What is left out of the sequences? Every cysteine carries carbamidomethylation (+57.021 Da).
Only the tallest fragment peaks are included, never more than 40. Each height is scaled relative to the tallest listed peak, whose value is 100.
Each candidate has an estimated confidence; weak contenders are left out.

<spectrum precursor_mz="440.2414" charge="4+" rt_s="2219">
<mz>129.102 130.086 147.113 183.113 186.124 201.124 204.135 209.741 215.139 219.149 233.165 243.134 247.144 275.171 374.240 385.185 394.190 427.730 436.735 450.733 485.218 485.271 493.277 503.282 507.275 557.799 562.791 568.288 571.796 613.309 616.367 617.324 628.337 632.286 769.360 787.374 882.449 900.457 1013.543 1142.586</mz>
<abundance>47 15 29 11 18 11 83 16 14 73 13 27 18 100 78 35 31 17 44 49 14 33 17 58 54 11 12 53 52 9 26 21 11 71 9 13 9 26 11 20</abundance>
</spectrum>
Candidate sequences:
#1 KEAFHSSILELEVAGK (99%)
Elemental formula: C79H128N20O25; Calculated monoisotopic mass: 1756.9359 Da; Precursor error: +0.3 ppm; Explained intensity: 72%; Bond coverage: 10 of 15; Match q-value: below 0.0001; From protein: Large ribosomal subunit protein bL25 (rplY, Q0KEP9); Location: 52-67; Species: Cupriavidus necator; Residues whose order the peaks leave open: K1-H5
Fragment ions: 147.113 y1, 204.135 y2, 275.171 y3, 374.240 y4, 503.282 y5, 616.367 y6, 613.309 b5, 787.374 b7, 394.190 b7++, 900.457 b8, 450.733 b8++, 1013.543 b9, 507.275 b9++, 1142.586 b10, 571.796 b10++, 628.337 b11++, 129.102 y1-H2O, 130.086 y1-NH3, 186.124 y2-H2O, 485.271 y5-H2O, 769.360 b7-H2O, 385.185 b7-H2O++, 882.449 b8-H2O, 562.791 b10-H2O++, 183.113 internal-SI-H2O, 201.124 internal-SI, 215.139 internal-LE-CO, 243.134 internal-LE, 485.218 internal-EAFH

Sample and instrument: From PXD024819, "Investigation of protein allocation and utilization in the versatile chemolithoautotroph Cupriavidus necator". The sample originates from Cupriavidus necator H16. The study asks how the chemolithoautotroph Cupriavidus necator H16 allocates its proteome across growth conditions. Cells were grown in chemostats limited by fructose, formate, succinate or ammonium, with the dilution (growth) rate raised stepwise from 0.05 to 0.25 per hour. Steady-state proteomes were quantified label-free and used to constrain a resource balance analysis model. The sample: strain: H16 (DSM 428); genome: GCA_000009285.2; material: whole cells; setting: chemostat steady state; medium: minimal medium, ammonium limitation (fructose carbon source); dilution rate: 0.25 per hour. enzyme=trypsin. These are HCD spectra acquired on Q Exactive HF.